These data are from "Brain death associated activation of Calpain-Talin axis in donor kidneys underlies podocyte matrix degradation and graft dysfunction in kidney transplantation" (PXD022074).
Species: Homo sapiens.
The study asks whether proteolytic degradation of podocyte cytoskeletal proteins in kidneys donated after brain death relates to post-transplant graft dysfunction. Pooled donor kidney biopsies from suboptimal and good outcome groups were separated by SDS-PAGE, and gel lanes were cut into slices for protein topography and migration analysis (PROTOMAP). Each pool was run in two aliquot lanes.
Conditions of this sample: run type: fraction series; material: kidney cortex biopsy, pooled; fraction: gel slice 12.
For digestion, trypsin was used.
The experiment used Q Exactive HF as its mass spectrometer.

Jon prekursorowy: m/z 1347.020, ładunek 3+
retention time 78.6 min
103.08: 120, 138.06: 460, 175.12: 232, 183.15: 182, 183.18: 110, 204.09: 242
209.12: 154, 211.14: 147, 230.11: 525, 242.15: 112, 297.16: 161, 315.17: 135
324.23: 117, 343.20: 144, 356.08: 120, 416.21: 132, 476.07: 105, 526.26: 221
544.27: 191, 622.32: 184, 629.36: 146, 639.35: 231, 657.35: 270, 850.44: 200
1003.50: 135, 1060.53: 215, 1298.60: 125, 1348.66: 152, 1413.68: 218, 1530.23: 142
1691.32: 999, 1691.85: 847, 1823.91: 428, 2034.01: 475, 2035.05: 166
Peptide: GGSITQIPILTMPN[+0.9840]DDITHPIPDLTGFITEGQIYVDR (0.55)
Peak assignments:
* 175.12 = y1
* 850.44 = y7
* 1823.91 = y16
* 1530.23 = y27++
* 1691.85 = y30++
* 315.17 = b4
* 416.21 = b5
* 544.27 = b6
* 657.35 = b7
* 1003.50 = b19++
* 297.16 = b4-H2O
* 526.26 = b6-H2O
* 639.35 = b7-H2O
* 629.36 = a7
* 324.23 = int. IPI
* 343.20 = int. ITQ